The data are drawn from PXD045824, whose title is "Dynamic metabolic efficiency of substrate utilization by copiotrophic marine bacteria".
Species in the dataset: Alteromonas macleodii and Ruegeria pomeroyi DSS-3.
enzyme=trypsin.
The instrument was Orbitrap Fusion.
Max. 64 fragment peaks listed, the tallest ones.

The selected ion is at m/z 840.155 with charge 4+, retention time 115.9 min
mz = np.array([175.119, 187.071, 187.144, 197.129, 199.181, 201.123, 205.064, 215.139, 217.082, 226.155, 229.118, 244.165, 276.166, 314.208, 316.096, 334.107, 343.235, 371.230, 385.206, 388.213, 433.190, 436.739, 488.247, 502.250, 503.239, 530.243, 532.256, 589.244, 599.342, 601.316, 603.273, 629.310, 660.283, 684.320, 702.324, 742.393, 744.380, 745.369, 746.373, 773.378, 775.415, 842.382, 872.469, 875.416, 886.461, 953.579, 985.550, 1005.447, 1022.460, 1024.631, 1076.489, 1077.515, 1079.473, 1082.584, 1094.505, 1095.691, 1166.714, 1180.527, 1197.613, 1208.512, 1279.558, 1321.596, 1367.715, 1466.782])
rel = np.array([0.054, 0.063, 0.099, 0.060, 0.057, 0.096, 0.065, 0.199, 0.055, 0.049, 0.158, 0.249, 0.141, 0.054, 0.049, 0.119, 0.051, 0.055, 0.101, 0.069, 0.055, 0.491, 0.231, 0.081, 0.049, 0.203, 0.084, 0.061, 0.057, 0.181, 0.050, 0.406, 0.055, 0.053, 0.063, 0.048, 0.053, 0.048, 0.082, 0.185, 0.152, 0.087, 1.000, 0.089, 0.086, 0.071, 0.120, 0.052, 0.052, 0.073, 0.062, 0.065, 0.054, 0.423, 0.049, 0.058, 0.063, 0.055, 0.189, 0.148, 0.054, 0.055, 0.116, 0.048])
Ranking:
* LDTDSGIASYAAPEKDLYEM(ox)GEIPPMGFVPK | fairly confident
Mods: oxidation on M20
Chemical formula: C150H229N33O50S2
Monoisotopic mass: 3356.5832 Da
Explained intensity: 54%
Backbone bonds with an ion: 10 of 30
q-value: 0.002
Peptide ends: one end was not made by the enzyme
Peak annotations: 872.469 y_8 | 436.739 y_8++ | 629.310 internal PPMGFV | 244.165 y_2 | 530.243 internal PPMGF | 773.378 b_8 | 229.118 b_2 | 775.415 y_7 | 985.550 y_9 | 334.107 internal EM(ox)G | 201.123 a_2 | 842.382 b_9-H2O | 532.256 internal PMGFV | 746.373 internal PEKDLY | 388.213 y_7++ | 702.324 b_7 | 1076.489 b_11-H2O | 589.244 b_6 | 433.190 internal PMGF | 684.320 b_7-H2O | 1005.447 b_10-H2O | 343.235 y_3 | 1094.505 b_11 | 316.096 internal EM(ox)G-H2O | 226.155 y_2-H2O | 745.369 a_8